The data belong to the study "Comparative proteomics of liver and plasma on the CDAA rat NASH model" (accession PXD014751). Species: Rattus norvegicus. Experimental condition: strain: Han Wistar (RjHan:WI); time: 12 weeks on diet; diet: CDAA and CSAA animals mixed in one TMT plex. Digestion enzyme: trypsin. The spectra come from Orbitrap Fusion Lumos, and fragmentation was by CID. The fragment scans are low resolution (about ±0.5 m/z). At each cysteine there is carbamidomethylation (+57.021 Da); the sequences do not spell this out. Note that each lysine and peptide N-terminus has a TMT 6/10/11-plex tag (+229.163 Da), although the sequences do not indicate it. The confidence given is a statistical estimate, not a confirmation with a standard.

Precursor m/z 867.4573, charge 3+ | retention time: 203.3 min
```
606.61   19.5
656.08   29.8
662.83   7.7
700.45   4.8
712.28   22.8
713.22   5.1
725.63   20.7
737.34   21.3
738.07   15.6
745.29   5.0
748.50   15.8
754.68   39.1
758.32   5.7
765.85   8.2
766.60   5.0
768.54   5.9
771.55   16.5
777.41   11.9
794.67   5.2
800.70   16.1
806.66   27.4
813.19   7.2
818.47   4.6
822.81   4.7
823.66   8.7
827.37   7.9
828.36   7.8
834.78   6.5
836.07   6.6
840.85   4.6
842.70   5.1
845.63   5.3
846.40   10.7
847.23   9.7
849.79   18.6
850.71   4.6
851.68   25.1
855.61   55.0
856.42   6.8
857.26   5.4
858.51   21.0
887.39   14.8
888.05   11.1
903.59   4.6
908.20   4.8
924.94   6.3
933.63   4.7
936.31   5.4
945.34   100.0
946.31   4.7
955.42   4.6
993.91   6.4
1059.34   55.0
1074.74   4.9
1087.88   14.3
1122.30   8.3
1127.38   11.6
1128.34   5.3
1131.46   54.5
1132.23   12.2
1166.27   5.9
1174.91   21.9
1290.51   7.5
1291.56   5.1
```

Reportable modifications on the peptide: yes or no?
None.

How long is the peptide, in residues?
Residues: 20.

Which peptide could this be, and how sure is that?
VKTPTLIVYGDQDPMGSSSF
Confidence in the match: 99%
Alternatives: n/a

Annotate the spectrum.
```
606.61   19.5 [b7(2+)]
656.08   29.8 [b8(2+)]
662.83   7.7 [?]
700.45   4.8 [?]
712.28   22.8 [y7]
713.22   5.1 [y7 M+1]
725.63   20.7 [?]
737.34   21.3 [?]
738.07   15.6 [?]
745.29   5.0 [?]
748.50   15.8 [?]
754.68   39.1 [?]
758.32   5.7 [?]
765.85   8.2 [b10(2+)]
766.60   5.0 [?]
768.54   5.9 [?]
771.55   16.5 [?]
777.41   11.9 [?]
794.67   5.2 [?]
800.70   16.1 [?]
806.66   27.4 [?]
813.19   7.2 [?]
818.47   4.6 [?]
822.81   4.7 [?]
823.66   8.7 [b11(2+)]
827.37   7.9 [y8]
828.36   7.8 [?]
834.78   6.5 [?]
836.07   6.6 [?]
840.85   4.6 [?]
842.70   5.1 [?]
845.63   5.3 [?]
846.40   10.7 [?]
847.23   9.7 [?]
849.79   18.6 [?]
850.71   4.6 [?]
851.68   25.1 [?]
855.61   55.0 [?]
856.42   6.8 [?]
857.26   5.4 [?]
858.51   21.0 [?]
887.39   14.8 [b12(2+)]
888.05   11.1 [?]
903.59   4.6 [?]
908.20   4.8 [?]
924.94   6.3 [?]
933.63   4.7 [?]
936.31   5.4 [?]
945.34   100.0 [b13(2+)]
946.31   4.7 [?]
955.42   4.6 [y9]
993.91   6.4 [?]
1059.34   55.0 [b15(2+)]
1074.74   4.9 [?]
1087.88   14.3 [b16(2+)]
1122.30   8.3 [b17-H2O(2+)]
1127.38   11.6 [y11]
1128.34   5.3 [y11 M+1]
1131.46   54.5 [b17(2+)]
1132.23   12.2 [?]
1166.27   5.9 [?]
1174.91   21.9 [b18(2+)]
1290.51   7.5 [y12]
1291.56   5.1 [y12 M+1]
```

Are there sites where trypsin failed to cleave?
Missed sites: 1, after K2.

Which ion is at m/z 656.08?
m/z 656.08 is b8(2+): the first 8 residues (VKTPTLIV), charge 2+.

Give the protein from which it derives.
Putative protein-lysine deacylase ABHD14B (Abhd14b, Q6DGG1), residues 150 to 169; the same sequence is also encoded elsewhere (other genes: 1).

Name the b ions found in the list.
b7, b8, b10, b11, b12, b13, b15, b16, b17 and b18.